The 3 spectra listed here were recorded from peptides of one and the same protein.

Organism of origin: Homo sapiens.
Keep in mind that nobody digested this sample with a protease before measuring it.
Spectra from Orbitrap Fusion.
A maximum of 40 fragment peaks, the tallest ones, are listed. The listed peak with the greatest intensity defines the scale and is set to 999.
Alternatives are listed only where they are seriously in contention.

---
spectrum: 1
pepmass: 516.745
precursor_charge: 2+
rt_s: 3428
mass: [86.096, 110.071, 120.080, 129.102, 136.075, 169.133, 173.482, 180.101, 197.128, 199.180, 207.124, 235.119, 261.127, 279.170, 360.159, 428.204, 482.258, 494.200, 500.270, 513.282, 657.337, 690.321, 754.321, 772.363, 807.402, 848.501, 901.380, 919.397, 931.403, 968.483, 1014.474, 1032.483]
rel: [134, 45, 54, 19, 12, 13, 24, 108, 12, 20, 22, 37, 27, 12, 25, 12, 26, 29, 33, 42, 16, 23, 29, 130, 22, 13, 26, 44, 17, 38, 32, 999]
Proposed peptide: LM[+15.9949]DGSPHFL
How sure: almost certain, 99%
Peak labels: y2 +FL = 279.170; y4 +PH = 513.282; y6 +GS = 657.337; y7 +D = 772.363; y8 +M[+15.9949] = 919.397; b2 +LM[+15.9949] = 261.127; b7 = 754.321; b8 +F = 901.380; b2-CH4SO = 197.128; b7-CH4SO = 690.321; precursor = 1032.483; immonium L/I = 86.096; immonium H = 110.071; immonium F = 120.080

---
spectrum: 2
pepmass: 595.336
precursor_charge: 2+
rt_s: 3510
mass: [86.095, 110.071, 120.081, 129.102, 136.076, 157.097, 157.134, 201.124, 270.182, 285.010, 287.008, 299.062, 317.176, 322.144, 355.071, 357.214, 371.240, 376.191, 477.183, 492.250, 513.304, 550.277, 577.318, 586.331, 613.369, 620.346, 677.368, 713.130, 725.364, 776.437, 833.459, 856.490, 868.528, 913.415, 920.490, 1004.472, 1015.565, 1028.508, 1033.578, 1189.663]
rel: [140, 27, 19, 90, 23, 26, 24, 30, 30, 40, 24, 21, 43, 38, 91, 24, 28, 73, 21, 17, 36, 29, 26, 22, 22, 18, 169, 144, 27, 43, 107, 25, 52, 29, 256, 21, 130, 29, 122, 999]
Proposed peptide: GVISGVGKGIM[+15.9949]GV
How sure: almost certain, 99%
Peak labels: y3 +M[+15.9949]GV = 322.144; y5 +GI = 492.250; y6 +K = 620.346; y7 +G = 677.368; y8 +V = 776.437; y9 +G = 833.459; y10 +S = 920.490; y11 +I = 1033.578; b2 +GV = 157.097; b3 +I = 270.182; b4 +S = 357.214; b6 +GV = 513.304; b10 = 868.528; b11 +M[+15.9949] = 1015.565; y7-CH4SO = 613.369; y10-CH4SO = 856.490; a2 = 129.102; precursor-H2O++ = 586.331; precursor = 1189.663; internal IS = 201.124; immonium L/I = 86.095

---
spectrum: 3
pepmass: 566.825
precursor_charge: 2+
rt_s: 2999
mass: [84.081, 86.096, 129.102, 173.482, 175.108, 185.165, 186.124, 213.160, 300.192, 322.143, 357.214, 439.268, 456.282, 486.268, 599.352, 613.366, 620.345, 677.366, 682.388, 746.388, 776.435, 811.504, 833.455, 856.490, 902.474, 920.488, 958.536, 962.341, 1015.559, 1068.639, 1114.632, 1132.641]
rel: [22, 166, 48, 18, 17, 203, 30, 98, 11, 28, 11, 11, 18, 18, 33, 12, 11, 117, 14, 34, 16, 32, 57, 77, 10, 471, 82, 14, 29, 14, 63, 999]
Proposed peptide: VISGVGKGIM[+15.9949]GV
How sure: almost certain, 99%
Peak labels: y2 +GV = 175.108; y3 +M[+15.9949] = 322.143; y6 +KGI = 620.345; y7 +G = 677.366; y8 +V = 776.435; y9 +G = 833.455; y10 +S = 920.488; b2 +VI = 213.160; b3 +S = 300.192; b4 +G = 357.214; b5 +V = 456.282; b9 = 811.504; b10 +M[+15.9949] = 958.536; b11 +G = 1015.559; y7-CH4SO = 613.366; y10-CH4SO = 856.490; y10-H2O = 902.474; a2 = 185.165; precursor = 1132.641; internal GK = 186.124; immonium K-NH3 = 84.081; immonium L/I = 86.096

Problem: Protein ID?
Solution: Intermembrane lipid transfer protein VPS13B (VPS13B, Q7Z7G8).